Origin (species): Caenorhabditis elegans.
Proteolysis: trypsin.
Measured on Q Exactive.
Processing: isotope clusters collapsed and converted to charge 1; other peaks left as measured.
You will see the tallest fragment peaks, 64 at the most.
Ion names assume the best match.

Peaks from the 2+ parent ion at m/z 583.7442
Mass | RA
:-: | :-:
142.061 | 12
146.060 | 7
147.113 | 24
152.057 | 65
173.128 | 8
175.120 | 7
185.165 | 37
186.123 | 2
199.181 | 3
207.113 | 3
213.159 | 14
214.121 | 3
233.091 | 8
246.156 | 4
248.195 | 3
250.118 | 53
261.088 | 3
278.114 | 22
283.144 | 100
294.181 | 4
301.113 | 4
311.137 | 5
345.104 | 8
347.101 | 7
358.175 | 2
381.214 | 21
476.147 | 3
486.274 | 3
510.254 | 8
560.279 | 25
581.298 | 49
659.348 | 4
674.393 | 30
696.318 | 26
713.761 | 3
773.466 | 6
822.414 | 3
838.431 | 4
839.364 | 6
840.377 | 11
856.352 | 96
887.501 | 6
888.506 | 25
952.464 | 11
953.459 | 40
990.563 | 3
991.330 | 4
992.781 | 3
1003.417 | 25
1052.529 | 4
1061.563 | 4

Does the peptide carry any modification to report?
Yes, it is modified: carbamidomethylation on C3.

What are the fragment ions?
147.113 y1 +K, 294.181 y2 +F, 381.214 y3 +S, 510.254 y4 +E, 581.298 y5 +A, 696.318 y6 +D, 856.352 y7 +C(cam), 1003.417 y8 +F, 311.137 b2 +YF, 283.144 a2, 347.101 internal C(cam)DA, 476.147 internal C(cam)DAE

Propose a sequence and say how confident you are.
  YFC(cam)DAESFK 0.99

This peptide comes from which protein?
Probable DNA-directed RNA polymerases I, II, and III subunit RPABC3 (rpb-8, Q19826), residues 28 to 36.